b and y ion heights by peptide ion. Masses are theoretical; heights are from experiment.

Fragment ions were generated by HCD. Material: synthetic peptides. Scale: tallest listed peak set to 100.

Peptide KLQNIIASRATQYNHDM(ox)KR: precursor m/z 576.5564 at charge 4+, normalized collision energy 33
(175.119 100) y1
(565.276 40) y4
(853.923 37) y14++
(351.671 34) y5++
(688.013 26) y17+++
(797.381 26) y13++
(242.186 20) b2
(450.249 20) y3
(645.327 20) y16+++
(702.335 20) y5
(725.708 20) y18+++
(801.442 20) b14++
(967.487 20) y16++
(597.372 17) b5
(662.888 17) b12++
(618.659 14) b16+++
(910.465 14) y15++
(569.618 11) y14+++
(303.214 9) y2
(370.245 9) b3
(408.693 9) y6++
(484.288 9) b4
(607.313 9) y15+++
(710.369 9) b18+++
(744.420 9) b13++
(761.863 9) y12++
(816.378 9) y6
(927.484 9) b16++
(490.224 6) y7++
(531.923 6) y13+++
(598.859 6) b11++
(667.671 6) b17+++
(869.971 6) b15++
(508.244 3) y12+++

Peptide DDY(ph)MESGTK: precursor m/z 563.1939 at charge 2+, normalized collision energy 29
(895.327 100) y7
(392.214 93) y4
(521.257 86) y5
(652.297 84) y6
(474.091 73) b3
(305.182 37) y3
(231.061 29) b2
(147.113 24) y1
(248.160 12) y2

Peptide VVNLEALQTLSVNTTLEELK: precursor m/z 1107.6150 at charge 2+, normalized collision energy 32
(313.187 100) b3
(1133.605 93) y10
(947.504 70) y8
(626.351 59) b6
(1347.737 58) y12
(1246.689 46) y11
(555.314 37) b5
(1475.795 37) y13
(739.435 35) b7
(426.271 32) b4
(1046.573 32) y9
(518.282 26) y4
(833.461 21) y7
(199.144 20) b2
(260.197 20) y2
(732.414 20) y6
(631.366 18) y5
(389.239 15) y3
(951.525 15) y17++
(1588.879 15) y14
(1659.916 15) y15
(867.493 13) b8
(147.113 10) y1
(968.541 9) b9
(1788.959 5) y16
(738.401 2) y13++
(1081.625 2) b10

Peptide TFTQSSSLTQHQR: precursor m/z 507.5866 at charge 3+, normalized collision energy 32
(636.818 100) y11++
(1043.523 98) y9
(522.265 77) y9++
(669.343 72) y5
(249.123 52) b2
(440.236 48) y3
(568.295 43) y4
(956.491 38) y8
(869.459 33) y7
(478.749 28) y8++
(586.294 26) y10++
(303.178 25) y2
(782.427 21) y6
(175.119 14) y1
(435.233 13) y7++
(335.175 9) y5++
(391.717 8) y6++
(220.622 7) y3++
(350.171 6) b3
(710.352 5) y12++
(852.410 5) b8
(1171.581 2) y10

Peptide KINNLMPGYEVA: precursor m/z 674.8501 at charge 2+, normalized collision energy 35
(714.397 100) b6
(189.123 61) y2
(1160.577 46) b10
(868.471 42) b8
(635.304 39) y6
(583.356 26) b5
(1031.534 26) b9
(470.272 9) b4
(356.229 6) b3
(242.186 4) b2
(766.344 4) y7
(357.702 3) b6++
(434.739 3) b8++
(811.449 3) b7
(516.271 2) b9++

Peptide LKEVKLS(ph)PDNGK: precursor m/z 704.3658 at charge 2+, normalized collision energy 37
(530.257 100) y5
(147.113 66) y1
(242.186 63) b2
(371.229 60) b3
(318.177 54) y3
(204.134 37) y2
(938.434 24) y8
(810.339 21) y7
(711.476 18) b6
(470.297 13) b4